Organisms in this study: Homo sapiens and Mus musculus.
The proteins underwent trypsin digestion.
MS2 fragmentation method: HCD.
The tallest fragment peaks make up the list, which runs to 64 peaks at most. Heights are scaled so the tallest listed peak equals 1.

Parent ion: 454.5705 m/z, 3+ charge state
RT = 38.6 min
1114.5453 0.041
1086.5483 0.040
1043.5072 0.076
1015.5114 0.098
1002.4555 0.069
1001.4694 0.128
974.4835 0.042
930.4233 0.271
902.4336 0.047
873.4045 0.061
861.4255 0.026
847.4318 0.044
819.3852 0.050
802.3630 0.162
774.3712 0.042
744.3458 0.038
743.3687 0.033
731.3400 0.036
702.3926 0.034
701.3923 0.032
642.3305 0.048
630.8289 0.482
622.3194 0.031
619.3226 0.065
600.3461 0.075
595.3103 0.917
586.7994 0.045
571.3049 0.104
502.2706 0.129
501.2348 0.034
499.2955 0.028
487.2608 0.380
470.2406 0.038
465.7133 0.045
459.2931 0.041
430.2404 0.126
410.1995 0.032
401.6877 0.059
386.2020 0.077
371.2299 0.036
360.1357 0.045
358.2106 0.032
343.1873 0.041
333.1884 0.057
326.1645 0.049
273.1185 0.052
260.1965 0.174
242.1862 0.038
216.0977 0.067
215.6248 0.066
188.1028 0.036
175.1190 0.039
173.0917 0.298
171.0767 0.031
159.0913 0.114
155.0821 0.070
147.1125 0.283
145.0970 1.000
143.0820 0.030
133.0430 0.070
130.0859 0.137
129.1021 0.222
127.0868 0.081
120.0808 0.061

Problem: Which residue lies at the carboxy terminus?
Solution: That is lysine (K).

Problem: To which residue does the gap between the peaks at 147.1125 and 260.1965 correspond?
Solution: The gap amounts to 113.0840; the matching residue is leucine or isoleucine (L/I) at residue mass 113.0841.

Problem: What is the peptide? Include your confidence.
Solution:
  TAWRLDC[Carbamidomethyl]AQLK, very high, 99%

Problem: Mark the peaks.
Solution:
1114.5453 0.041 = unassigned
1086.5483 0.040 = unassigned
1043.5072 0.076 = unassigned
1015.5114 0.098 = unassigned
1002.4555 0.069 = unassigned
1001.4694 0.128 = unassigned
974.4835 0.042 = unassigned
930.4233 0.271 = unassigned
902.4336 0.047 = unassigned
873.4045 0.061 = unassigned
861.4255 0.026 = unassigned
847.4318 0.044 = y7
819.3852 0.050 = unassigned
802.3630 0.162 = unassigned
774.3712 0.042 = unassigned
744.3458 0.038 = unassigned
743.3687 0.033 = unassigned
731.3400 0.036 = unassigned
702.3926 0.034 = unassigned
701.3923 0.032 = unassigned
642.3305 0.048 = unassigned
630.8289 0.482 = y10²⁺
622.3194 0.031 = y10-NH3²⁺
619.3226 0.065 = y5
600.3461 0.075 = unassigned
595.3103 0.917 = y9²⁺
586.7994 0.045 = y9-NH3²⁺
571.3049 0.104 = unassigned
502.2706 0.129 = y8²⁺
501.2348 0.034 = unassigned
499.2955 0.028 = unassigned
487.2608 0.380 = unassigned
470.2406 0.038 = unassigned
465.7133 0.045 = unassigned
459.2931 0.041 = y4
430.2404 0.126 = unassigned
410.1995 0.032 = unassigned
401.6877 0.059 = unassigned
386.2020 0.077 = unassigned
371.2299 0.036 = y3-NH3
360.1357 0.045 = internal C[Carbamidomethyl]AQ
358.2106 0.032 = unassigned
343.1873 0.041 = internal WR
333.1884 0.057 = unassigned
326.1645 0.049 = unassigned
273.1185 0.052 = unassigned
260.1965 0.174 = y2
242.1862 0.038 = y2-H2O
216.0977 0.067 = unassigned
215.6248 0.066 = unassigned
188.1028 0.036 = unassigned
175.1190 0.039 = unassigned
173.0917 0.298 = b2
171.0767 0.031 = unassigned
159.0913 0.114 = Imm-W
155.0821 0.070 = b2-H2O
147.1125 0.283 = y1
145.0970 1.000 = a2
143.0820 0.030 = unassigned
133.0430 0.070 = Imm-C(cam)
130.0859 0.137 = y1-NH3
129.1021 0.222 = y1-H2O
127.0868 0.081 = unassigned
120.0808 0.061 = unassigned
Apparently also in the isolation window: NTGIIC[Carbamidomethyl]TIGPASR (3+), giving y1 175.1190, b2 216.0977, b3 273.1185, y3 333.1884, b4 386.2020, y4 430.2404, y5 487.2608, y6 600.3461, y7 701.3923, y8 861.4255